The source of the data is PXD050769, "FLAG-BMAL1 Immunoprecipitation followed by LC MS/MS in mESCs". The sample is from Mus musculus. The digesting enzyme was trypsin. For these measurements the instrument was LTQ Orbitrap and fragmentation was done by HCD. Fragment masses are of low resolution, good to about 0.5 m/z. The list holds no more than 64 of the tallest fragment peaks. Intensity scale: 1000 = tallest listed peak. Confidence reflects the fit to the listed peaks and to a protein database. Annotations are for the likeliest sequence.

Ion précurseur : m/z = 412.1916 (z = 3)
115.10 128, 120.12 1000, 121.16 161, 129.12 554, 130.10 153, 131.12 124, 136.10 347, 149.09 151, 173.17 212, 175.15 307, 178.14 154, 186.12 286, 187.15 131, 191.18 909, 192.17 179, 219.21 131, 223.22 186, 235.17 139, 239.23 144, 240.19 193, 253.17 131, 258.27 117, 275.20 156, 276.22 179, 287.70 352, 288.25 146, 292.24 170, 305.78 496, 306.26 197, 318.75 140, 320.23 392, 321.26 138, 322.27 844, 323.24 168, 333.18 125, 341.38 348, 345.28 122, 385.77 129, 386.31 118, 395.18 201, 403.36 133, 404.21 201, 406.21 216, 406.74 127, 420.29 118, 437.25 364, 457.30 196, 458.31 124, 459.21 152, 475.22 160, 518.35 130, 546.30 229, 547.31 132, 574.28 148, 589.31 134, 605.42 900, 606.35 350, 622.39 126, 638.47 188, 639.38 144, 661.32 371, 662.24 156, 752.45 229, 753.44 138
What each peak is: imm F (120.12), a1 (129.12), imm Y (136.10), y1 (175.15), y4(2+) (287.70), a2 (292.24), b2 (320.23), y2 (322.27), y5(2+) (345.28), y3 (437.25), b7(2+) (457.30), b4 (546.30), y4 (574.28), b5 (661.32), b5 13C (662.24)
Top hit: RYPEDHDFR
Confidence: 99%
Alternative assignments: none found
Modified residues: none; Chemical formula: C54H75N17O17; Calculated monoisotopic mass: 1233.5527 Da; Mass error: +0.2 ppm; Backbone bonds with an ion: 6 of 8; Protein: BCLAF1 and THRAP3 family member 3 (Bclaf3, A2AG58); Protein positions: 222-230; Neutral mass: 1233.553 Da; Residues whose order the peaks leave open: R1-Y2, P3-E4